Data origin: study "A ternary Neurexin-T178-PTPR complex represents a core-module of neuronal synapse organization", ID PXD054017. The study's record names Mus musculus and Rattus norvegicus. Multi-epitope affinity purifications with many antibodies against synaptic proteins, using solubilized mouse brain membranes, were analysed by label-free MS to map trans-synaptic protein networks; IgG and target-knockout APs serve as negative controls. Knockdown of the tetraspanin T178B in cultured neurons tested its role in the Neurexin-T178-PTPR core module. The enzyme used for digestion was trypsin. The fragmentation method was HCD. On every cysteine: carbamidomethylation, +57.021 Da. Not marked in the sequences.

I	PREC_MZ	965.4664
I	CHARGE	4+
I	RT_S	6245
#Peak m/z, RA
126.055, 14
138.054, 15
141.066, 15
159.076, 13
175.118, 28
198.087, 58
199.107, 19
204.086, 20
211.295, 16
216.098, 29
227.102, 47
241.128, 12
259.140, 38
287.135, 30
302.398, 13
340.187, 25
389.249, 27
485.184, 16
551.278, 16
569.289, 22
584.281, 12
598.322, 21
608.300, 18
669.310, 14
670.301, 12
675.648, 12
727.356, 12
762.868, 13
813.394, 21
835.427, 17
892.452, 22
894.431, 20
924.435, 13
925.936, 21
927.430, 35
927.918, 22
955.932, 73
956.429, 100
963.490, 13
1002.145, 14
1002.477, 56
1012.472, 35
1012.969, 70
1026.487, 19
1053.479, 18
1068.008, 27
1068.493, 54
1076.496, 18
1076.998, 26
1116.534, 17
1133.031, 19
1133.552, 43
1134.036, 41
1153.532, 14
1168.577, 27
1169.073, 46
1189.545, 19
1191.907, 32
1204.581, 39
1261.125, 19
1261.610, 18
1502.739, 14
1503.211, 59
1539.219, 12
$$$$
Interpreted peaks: 175.118 y1+ +R, 389.249 y3+ +TL, 835.427 y7+, 892.452 y8+ +G, 963.490 y9+ +A, 927.430 y16++, 955.932 y17++ +G, 1012.472 y18++ +L, 1076.496 y19++ +Q, 1133.031 y20++ +L, 1168.577 y21++ +A, 1502.739 y27++, 1002.145 y27+++, 925.936 y35++++, 159.076 b2+ +GT, 216.098 b3+ +G, 287.135 b4+ +A, 1068.008 y19-NH3++, 141.066 b2-H2O+, 198.087 b3-H2O+, 608.300 b7-H2O+, 259.140 a4+, 340.187 int(PEL), 485.184 int(PEEE), 569.289 int(PELGTA), 669.310 int(PEEELA), 927.918 y16++ M+1, 956.429 y17++ M+1, 1012.969 y18++ M+1, 1068.493 y19-NH3++ M+1, 1076.998 y19++ M+1, 1169.073 y21++ M+1
Call: GTGAPELGTAPEEELAALQLGPTHHECEAGPPHDTLR
Probability: 0.90
Modified residues: only the fixed ones
Formula: C164H256N48O58S
Calculated monoisotopic mass: 3857.8279 Da
Intensity explained: 58%
Cleavages seen: 15 of 36
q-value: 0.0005
Precursor neutral mass: 3857.836 Da
Residues the ladder does not order: G1-T2, P5-A10, P11-A16, P22-E28, P31-D34, T35-L36